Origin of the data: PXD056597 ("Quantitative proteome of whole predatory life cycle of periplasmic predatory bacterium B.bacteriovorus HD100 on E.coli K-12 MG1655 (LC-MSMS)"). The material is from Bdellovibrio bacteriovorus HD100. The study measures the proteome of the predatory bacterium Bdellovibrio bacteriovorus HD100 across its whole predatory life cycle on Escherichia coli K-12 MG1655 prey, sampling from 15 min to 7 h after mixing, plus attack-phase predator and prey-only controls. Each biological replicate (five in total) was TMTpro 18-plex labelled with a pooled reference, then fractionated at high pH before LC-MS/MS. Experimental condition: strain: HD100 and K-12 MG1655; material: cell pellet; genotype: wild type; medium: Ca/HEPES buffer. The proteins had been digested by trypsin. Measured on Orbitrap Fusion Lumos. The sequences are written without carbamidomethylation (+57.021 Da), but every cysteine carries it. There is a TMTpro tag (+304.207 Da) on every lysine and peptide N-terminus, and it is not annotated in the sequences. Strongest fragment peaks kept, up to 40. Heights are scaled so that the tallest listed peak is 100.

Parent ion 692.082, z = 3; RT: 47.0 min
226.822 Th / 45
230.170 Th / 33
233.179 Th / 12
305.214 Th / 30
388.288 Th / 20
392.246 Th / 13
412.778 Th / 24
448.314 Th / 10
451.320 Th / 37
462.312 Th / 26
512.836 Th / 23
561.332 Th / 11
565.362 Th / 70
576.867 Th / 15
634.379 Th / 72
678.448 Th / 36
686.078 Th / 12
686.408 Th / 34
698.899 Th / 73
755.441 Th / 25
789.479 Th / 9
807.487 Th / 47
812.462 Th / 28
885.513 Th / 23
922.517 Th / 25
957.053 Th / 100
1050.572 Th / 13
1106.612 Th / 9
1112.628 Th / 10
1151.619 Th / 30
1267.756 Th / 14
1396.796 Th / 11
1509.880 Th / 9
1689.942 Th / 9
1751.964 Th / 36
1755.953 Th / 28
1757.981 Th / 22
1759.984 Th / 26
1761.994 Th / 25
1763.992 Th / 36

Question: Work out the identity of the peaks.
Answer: 451.32: y1 +K | 565.36: y2 +N | 678.45: y3 +I | 807.49: y4 +E | 922.52: y5 +D | 1050.57: y6 +Q | 1151.62: y7 +T | 392.25: b1 +S | 412.78: b2^2 +K | 462.31: b3^2 +V | 512.84: b4^2 +T | 576.87: b5^2 +Q | 1267.76: b6 +D | 634.38: b6^2 | 1396.80: b7 +E | 698.90: b7^2 | 1509.88: b8 +I | 755.44: b8^2 | 812.46: b9^2 +N | 789.48: y4-18 | 686.08: parent-18^3 | 686.41: parent-17^3 | 305.21: intact tag

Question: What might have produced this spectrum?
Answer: SKVTQDEINK, probability 0.99

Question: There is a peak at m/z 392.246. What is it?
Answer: m/z 392.246 corresponds to b1, i.e. the first residue (S), charge 1+.

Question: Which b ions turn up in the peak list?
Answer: b1, b2, b3, b4, b5, b6, b7, b8 and b9.